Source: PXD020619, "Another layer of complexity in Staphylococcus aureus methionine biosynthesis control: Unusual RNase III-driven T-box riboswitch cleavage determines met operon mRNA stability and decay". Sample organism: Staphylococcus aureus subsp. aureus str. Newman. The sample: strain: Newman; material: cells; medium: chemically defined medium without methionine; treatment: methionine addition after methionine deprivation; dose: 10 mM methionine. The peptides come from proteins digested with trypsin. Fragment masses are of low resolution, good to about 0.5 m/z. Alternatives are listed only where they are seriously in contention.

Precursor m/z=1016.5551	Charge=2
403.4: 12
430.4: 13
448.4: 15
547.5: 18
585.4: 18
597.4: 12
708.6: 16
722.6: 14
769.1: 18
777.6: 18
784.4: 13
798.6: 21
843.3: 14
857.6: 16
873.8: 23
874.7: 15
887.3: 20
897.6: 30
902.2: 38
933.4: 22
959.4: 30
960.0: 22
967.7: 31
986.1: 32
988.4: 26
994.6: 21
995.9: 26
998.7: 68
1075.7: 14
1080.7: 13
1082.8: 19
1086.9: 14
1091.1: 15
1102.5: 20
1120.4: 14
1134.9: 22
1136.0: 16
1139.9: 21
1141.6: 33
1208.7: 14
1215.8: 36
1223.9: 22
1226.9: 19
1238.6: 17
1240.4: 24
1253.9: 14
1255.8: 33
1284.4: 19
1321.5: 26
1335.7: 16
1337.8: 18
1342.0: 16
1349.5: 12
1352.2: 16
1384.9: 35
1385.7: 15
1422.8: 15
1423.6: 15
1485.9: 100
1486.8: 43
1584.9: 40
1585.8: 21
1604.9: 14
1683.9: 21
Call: K(+8)VLVVTENEDVNVELSAR(+10) [very strong]
Modifications: a heavy SILAC label on K1 and a heavy SILAC label on R18
Chemical formula: C74[13C]12H148N18[15N]6O31
Calculated monoisotopic mass: 2031.0967 Da
Bond coverage: 9 of 17
Taxon: Staphylococcus aureus
Order not fixed by the main ion series: K1-L3, E9-D10, N12-V13, E14-R18
Interpreted peaks:
  585.4 y5
  798.6 y7
  897.6 y8
  1141.6 y10
  1255.8 y11
  1384.9 y12
  1485.9 y13
  1584.9 y14
  1683.9 y15
  448.4 b4
  547.5 b5
  777.6 b7
  430.4 b4-H2O
  1486.8 y13 isotope
  1585.8 y14 isotope